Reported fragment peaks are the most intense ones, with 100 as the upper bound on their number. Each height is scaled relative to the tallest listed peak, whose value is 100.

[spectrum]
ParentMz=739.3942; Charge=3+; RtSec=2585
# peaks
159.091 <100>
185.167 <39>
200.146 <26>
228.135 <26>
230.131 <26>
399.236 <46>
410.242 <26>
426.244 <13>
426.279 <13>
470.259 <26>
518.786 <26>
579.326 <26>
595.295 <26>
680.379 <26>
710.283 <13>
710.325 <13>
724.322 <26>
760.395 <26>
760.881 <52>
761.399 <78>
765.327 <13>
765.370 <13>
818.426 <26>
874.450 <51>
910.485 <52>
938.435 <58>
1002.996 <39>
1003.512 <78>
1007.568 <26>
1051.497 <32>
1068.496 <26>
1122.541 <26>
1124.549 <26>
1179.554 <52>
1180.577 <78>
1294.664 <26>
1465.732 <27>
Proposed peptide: LVWANLGGIIGAIDEDFKER (very likely)
Modifications: none; Monoisotopic mass: 2215.1637 Da; Backbone bonds with an ion: 7 of 19; Observed mass: 2215.161 Da; Order taken from the database: L1-W3, A4-L6, G7-I10, D14-D16, F17-R20
Annotation: y4 at 579.33, y7 at 938.44, y8 at 1051.50, y9 at 1122.54, y10 at 1179.55, y14++ at 760.40, b3 at 399.24, b6-NH3 at 680.38, a2 at 185.17, internal LGG at 228.14, immonium W at 159.09

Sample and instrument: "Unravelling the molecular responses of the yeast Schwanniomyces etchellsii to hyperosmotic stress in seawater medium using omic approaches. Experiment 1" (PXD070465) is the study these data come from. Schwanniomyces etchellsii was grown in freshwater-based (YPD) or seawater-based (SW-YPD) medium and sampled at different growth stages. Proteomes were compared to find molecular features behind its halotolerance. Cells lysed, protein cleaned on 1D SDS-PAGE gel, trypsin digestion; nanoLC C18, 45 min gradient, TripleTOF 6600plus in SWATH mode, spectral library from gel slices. The proteins were cleaved with trypsin. Measurements were performed with TripleTOF 6600+ as the instrument.